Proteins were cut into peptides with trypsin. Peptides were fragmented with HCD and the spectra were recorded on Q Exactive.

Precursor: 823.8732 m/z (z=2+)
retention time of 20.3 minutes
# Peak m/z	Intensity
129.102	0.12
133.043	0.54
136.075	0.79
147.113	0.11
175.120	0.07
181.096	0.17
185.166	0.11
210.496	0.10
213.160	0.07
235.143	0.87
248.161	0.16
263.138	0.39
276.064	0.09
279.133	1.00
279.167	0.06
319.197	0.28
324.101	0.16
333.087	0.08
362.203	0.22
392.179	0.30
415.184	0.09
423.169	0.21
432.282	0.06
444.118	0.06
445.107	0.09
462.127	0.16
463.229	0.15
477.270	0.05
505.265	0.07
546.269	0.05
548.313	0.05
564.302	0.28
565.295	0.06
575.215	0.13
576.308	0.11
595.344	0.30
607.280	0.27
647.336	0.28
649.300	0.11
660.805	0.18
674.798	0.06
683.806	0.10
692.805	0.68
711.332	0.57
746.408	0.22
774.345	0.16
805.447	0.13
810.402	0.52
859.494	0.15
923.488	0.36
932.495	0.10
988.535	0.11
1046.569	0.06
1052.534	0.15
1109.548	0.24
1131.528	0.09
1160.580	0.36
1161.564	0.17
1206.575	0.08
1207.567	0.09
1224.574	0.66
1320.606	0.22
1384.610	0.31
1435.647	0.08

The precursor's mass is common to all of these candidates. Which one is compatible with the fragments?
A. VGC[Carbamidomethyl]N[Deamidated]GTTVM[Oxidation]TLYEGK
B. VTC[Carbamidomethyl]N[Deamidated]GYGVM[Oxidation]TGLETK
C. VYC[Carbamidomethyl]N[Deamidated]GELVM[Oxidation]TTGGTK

VYC[Carbamidomethyl]N[Deamidated]GELVM[Oxidation]TTGGTK, listed as C. Totals of matched b and y ions: 2 for A, 3 for B and 15 for C.

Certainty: confident
Ion assignments: y1-18 (129.102) | immonium C(cam) (133.043) | immonium Y (136.075) | y1 (147.113) | int. LV-28 (185.166) | int. LV (213.160) | a2 (235.143) | y2 (248.161) | b2 (263.138) | int. C[Carbamidomethyl]N[Deamidated] (276.064) | int. YC[Carbamidomethyl] (324.101) | int. C[Carbamidomethyl]N[Deamidated]G (333.087) | y4 (362.203) | int. N[Deamidated]GEL (415.184) | b3 (423.169) | int. C[Carbamidomethyl]N[Deamidated]GE (462.127) | y11-18^2+ (546.269) | y6 (564.302) | y7-64 (647.336) | y13-64^2+ (660.805) | y13-18^2+ (683.806) | y13^2+ (692.805) | y7 (711.332) | y8-64 (746.408) | y14^2+ (774.345) | y8 (810.402) | y9-64 (859.494) | y9 (923.488) | y10-64 (988.535) | y10 (1052.534) | y11 (1109.548) | y12-64 (1160.580) | y12-18 (1206.575) | y12 (1224.574) | y13-64 (1320.606) | y13 (1384.610)